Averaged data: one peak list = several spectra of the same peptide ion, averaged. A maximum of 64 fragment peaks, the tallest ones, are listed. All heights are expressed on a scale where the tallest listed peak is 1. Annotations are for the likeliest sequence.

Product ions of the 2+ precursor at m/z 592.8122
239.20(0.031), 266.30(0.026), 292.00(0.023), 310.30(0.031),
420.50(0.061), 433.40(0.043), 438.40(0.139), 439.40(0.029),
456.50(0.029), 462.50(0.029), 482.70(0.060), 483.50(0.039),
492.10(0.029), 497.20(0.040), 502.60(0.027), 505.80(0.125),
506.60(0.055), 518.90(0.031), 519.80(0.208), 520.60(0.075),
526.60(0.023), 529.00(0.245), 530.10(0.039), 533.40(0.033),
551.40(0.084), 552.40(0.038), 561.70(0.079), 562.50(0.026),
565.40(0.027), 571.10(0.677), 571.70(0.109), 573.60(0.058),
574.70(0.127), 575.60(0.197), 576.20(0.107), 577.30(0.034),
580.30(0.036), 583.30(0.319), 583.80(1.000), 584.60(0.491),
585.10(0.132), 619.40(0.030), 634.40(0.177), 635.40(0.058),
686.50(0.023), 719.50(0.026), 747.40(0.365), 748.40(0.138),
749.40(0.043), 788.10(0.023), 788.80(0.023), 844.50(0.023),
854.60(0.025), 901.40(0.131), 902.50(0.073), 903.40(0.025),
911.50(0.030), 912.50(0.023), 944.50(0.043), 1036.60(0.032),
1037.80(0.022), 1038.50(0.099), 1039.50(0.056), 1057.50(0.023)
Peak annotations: 583.80 -> prec-H2O++, 747.40 -> b6, 519.80 -> b9++, 634.40 -> b5, 438.40 -> y4, 748.40 -> b6 iso1, 901.40 -> b8, 505.80 -> y9-H2O++, 1038.50 -> b9, 551.40 -> y5, 902.50 -> b8 iso1, 635.40 -> b5 iso1, 1039.50 -> b9 iso1, 552.40 -> y5 iso1, 439.40 -> y4 iso1, 266.30 -> y2-H2O, 844.50 -> b7
Suggested sequence: RNFSELPGHK [98%]
Chemical formula: C52H81N17O15
Monoisotopic mass: 1183.6098 Da
Species: Rattus norvegicus

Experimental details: Sample from Rattus norvegicus. Fragmentation | CID. MS2 resolution: low (0.5 m/z tolerance).